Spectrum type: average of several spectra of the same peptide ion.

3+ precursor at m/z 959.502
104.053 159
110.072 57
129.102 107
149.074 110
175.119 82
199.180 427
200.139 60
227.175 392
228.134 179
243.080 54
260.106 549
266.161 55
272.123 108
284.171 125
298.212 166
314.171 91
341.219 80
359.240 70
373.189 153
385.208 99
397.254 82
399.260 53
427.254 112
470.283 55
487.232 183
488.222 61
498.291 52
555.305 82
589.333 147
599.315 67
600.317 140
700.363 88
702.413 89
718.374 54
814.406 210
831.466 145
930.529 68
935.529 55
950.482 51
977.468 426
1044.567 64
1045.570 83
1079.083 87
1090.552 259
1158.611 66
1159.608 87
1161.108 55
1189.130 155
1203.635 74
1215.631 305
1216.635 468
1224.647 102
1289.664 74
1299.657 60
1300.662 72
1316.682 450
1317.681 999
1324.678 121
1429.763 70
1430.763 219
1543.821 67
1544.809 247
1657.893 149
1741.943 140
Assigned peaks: 284.171 = y2 +HK | 397.254 = y3 +L | 599.315 = y5 +SD | 700.363 = y6 +T | 227.175 = b2 +LL | 298.212 = b3 +A | 427.254 = b4 +E | 498.291 = b5 +A | 718.374 = b7 +GY | 129.102 = y1-H2O | 266.161 = y2-H2O | 199.180 = a2 | 399.260 = a4 | 272.123 = internal AEA | 314.171 = internal LAE | 385.208 = internal LAEA | 110.072 = imm H
Sequences that fit:
- LLAEAGYTADKPLTIN(deam)LLYN(deam)TSDLHK (90%)
Mods: deamidation on N16 and deamidation on N20
Calculated mass: 2875.4855 Da
Share of listed intensity explained: 22%
Backbone bonds with an ion: 9 of 25
Order not shown by the fragments: G6-Y7, T8-N20, S22-D23, H25-K26

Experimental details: Organism: Escherichia coli. For these spectra the fragmentation method was HCD.